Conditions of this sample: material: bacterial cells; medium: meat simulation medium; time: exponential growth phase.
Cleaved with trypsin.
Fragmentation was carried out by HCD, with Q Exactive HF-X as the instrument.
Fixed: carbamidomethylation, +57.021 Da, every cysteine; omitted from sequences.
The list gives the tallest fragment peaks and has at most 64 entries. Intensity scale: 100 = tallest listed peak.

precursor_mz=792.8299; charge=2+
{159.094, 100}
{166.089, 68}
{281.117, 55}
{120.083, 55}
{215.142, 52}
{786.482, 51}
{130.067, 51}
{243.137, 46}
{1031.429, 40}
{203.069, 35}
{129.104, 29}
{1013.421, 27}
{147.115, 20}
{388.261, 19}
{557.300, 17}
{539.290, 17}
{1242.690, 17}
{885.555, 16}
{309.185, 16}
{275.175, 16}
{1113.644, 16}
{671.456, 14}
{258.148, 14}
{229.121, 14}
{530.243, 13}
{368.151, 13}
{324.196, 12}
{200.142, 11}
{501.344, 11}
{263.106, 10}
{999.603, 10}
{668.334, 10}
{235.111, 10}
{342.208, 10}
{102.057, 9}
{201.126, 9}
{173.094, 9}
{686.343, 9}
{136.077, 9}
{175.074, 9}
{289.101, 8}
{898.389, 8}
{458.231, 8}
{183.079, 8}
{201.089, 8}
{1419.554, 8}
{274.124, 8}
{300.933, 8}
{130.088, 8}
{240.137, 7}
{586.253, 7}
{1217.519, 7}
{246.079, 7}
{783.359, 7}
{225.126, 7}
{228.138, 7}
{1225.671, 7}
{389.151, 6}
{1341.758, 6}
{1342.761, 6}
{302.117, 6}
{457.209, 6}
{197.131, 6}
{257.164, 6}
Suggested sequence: EAEKVEDDDWSDF
Reliability: 99%
Modifications: none
Share of listed intensity explained: 52%
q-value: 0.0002
Residues whose order the peaks leave open: E1-A2, E3-K4
Peak identities: 102.057 = a1; 120.083 = imm. F; 159.094 = imm. W; 166.089 = y1; 173.094 = a2; 175.074 = int SD-CO; 183.079 = b2-H2O; 201.089 = b2; 201.126 = int VE-CO; 203.069 = int SD; 229.121 = int VE; 240.137 = int EK-H2O; 258.148 = int EK; 263.106 = y2-H2O; 274.124 = int WS; 281.117 = y2; 302.117 = int DW; 368.151 = y3; 389.151 = int DWS; 458.231 = b4; 539.290 = b5-H2O; 557.300 = b5; 668.334 = b6-H2O; 686.343 = b6; 783.359 = b7-H2O; 898.389 = b8-H2O; 1013.421 = b9-H2O; 1031.429 = b9; 1217.519 = b10